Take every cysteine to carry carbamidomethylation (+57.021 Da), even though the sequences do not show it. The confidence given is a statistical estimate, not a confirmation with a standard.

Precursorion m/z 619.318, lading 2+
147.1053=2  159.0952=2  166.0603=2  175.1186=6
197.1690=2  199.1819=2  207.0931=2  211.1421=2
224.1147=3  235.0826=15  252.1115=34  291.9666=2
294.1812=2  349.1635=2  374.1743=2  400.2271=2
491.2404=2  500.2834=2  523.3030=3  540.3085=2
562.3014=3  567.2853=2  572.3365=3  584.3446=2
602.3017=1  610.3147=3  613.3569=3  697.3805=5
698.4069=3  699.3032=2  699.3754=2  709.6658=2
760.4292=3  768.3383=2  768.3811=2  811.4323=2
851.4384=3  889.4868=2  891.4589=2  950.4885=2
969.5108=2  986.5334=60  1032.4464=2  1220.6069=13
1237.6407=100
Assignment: NHPEFILPDR
Estimated probability: 0.99
Not ruled out: none found
Modifications: none
Calculated monoisotopic mass: 1236.6251 Da
Matched intensity: 78%
Backbone bonds with an ion: 8 of 9
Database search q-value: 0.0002
Observed mass: 1236.621 Da
Order not fixed by the main ion series: P8-D9
Peak identities: 175.1186 y1+, 224.1147 a2+, 235.0826 b2-NH3+, 252.1115 b2+, 349.1635 b3+, 374.1743 internal-PEF, 500.2834 y4+, 562.3014 y9++, 610.3147 precursor-H2O++, 613.3569 y5+, 760.4292 y6+, 851.4384 b7+, 889.4868 y7+, 969.5108 y8-NH3+, 986.5334 y8+, 1237.6407 precursor+

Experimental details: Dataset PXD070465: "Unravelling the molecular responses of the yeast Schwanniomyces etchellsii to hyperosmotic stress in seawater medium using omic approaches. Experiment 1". Schwanniomyces etchellsii was grown in freshwater-based (YPD) or seawater-based (SW-YPD) medium and sampled at different growth stages. Proteomes were compared to find molecular features behind its halotolerance. Sample conditions: organism: Schwanniomyces etchellsii; strain: CECT 11406; material: yeast cells. Digestion enzyme: trypsin. Spectrometer: TripleTOF 6600+.